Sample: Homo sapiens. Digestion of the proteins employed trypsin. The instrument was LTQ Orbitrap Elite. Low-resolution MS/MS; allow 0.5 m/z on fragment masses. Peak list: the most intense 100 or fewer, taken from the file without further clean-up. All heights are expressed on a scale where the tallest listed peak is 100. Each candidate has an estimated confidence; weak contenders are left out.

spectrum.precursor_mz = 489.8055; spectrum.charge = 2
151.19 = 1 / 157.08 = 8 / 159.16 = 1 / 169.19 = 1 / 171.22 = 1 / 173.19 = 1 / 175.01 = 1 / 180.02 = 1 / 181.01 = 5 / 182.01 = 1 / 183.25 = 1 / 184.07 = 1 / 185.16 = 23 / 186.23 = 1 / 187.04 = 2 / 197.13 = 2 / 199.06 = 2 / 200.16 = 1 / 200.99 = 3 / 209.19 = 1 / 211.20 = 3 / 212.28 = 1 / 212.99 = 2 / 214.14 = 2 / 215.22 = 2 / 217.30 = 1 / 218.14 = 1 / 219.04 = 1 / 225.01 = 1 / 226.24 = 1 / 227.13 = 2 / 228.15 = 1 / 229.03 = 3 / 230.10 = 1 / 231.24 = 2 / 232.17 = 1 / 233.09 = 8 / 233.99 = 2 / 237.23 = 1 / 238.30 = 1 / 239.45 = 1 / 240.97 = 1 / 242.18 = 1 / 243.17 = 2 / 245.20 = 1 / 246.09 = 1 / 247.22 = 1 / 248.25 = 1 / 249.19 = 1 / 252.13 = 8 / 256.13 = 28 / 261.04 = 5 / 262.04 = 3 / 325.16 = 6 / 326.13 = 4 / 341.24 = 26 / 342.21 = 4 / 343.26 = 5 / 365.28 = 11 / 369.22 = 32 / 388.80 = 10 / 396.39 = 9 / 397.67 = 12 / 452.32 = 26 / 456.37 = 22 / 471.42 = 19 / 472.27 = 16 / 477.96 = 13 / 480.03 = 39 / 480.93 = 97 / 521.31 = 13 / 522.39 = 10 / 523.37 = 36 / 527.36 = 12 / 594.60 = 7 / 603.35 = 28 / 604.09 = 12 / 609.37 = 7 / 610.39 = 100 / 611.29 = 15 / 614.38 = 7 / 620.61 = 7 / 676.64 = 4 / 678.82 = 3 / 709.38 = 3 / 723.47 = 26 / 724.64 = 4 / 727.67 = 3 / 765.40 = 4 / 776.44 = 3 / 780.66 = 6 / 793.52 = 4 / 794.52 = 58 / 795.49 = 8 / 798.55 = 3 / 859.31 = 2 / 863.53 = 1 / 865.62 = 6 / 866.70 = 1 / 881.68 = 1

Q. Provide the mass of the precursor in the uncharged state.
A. 977.596 Da, found by subtracting 1.00728 from the m/z and multiplying the difference by 2.

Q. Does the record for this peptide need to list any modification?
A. Yes, namely a heavy SILAC label on R10.

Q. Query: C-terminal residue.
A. R (arginine).

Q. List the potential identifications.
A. LAALSASLAR(+6)
Estimated probability: 0.99

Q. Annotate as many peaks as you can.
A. y2 at 252.13, y3 at 365.28, y4 at 452.32, y5 at 523.37, y6 at 610.39, y7 at 723.47, y8 at 794.52, y8^2 at 397.67, y9 at 865.62, b2 at 185.16, b3 at 256.13, b4 at 369.22, b5 at 456.37, b6 at 527.36, b7 at 614.38, b9 at 798.55, y8-H2O at 776.44, y8-H2O^2 at 388.80, b8-H2O at 709.38, a2 at 157.08, a4 at 341.24, precursor-H2O^2 at 480.93, y6 13C at 611.29, y7 13C at 724.64, y8 13C at 795.49, y9 13C at 866.70

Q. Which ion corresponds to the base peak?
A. For m/z 610.39, the assignment is y6: the last 6 residues (SASLAR), charge 1+.